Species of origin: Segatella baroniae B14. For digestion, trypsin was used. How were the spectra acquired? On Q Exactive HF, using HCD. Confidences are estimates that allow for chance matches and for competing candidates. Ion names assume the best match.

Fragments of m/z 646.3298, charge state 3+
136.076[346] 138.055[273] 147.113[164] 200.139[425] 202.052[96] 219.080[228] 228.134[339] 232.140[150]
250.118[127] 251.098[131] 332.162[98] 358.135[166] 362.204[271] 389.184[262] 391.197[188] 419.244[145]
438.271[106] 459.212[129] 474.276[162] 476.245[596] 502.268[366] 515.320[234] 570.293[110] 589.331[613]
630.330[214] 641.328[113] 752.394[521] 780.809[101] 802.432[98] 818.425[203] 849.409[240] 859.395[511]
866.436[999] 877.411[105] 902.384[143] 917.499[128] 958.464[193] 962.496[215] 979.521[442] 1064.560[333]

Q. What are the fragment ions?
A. y1+ = 147.113; y3+ = 362.204; y4+ = 476.245; y5+ = 589.331; y6+ = 752.394; y7+ = 866.436; y8+ = 979.521; b2+ = 219.080; b3+ = 332.162; b4+ = 389.184; b5+ = 502.268; b6+ = 630.330; b9+ = 859.395; b10+ = 958.464; y7-NH3+ = 849.409; y8-NH3+ = 962.496; b5-CH4SO+ = 438.271; a5+ = 474.276; internal-LN-CO = 200.139; internal-LN = 228.134; internal-QGGD = 358.135; internal-LNY = 391.197; immonium Y = 136.076

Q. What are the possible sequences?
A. AM(+15.99)LGIQGGDVLNYINSQK
ID confidence: almost certain, 99%
Next best: n/a

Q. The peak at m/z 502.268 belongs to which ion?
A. Ion: b5+. m/z: 502.268. Corresponds to the first 5 residues (AMLGI), charge 1+.

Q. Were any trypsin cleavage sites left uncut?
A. No.

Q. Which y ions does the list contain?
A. y1, y3, y4, y5, y6, y7 and y8.

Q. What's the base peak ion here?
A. m/z 866.436 is labelled y7+, which refers to the last 7 residues (NYINSQK), charge 1+.